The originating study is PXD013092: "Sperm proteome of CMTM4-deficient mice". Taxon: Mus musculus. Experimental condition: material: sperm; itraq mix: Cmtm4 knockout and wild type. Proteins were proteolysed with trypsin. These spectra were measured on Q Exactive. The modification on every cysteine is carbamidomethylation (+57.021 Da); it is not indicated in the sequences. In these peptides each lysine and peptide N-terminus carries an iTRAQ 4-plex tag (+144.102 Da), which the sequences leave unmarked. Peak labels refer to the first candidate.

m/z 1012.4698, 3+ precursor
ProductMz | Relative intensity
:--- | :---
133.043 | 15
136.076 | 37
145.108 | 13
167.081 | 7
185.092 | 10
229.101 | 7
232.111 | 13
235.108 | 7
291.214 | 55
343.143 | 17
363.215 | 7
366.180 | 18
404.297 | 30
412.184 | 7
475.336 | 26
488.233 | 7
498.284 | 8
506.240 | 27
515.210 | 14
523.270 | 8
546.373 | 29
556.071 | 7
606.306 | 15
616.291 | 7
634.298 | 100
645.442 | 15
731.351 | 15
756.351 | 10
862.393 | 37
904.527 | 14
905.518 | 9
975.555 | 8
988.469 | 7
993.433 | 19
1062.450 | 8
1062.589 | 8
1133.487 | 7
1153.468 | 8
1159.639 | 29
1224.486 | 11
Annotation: 291.214 y1, 404.297 y2, 475.336 y3, 546.373 y4, 645.442 y5, 904.527 y8, 975.555 y9, 1062.589 y10, 1159.639 y11, 506.240 b3, 634.298 b4, 731.351 b5, 862.393 b6, 993.433 b7, 1153.468 b8, 488.233 b3-18, 616.291 b4-18, 606.306 a4, 167.081 int. PS-18, 185.092 int. PS, 229.101 int. PM, 235.108 int. AY, 515.210 int. PSAGSD, 133.043 imm. C(cam), 136.076 imm. Y, 145.108 tag ion
Peptide: MTEQPMMCAYCVTEPSAGSDVAAIK
Estimated probability: 0.99
Competing matches: none in contention
Formula: C121[13C]6H207N31[15N]2O42S5
Theoretical neutral mass: 3034.3822 Da
Precursor error: +1.8 ppm
Intensity explained: 80%
Backbone bonds with an ion: 15 of 24
From protein: Medium-chain specific acyl-CoA dehydrogenase, mitochondrial (Acadm, P45952)
Residues whose order the peaks leave open: M1-E3, A9-E14, G18-D20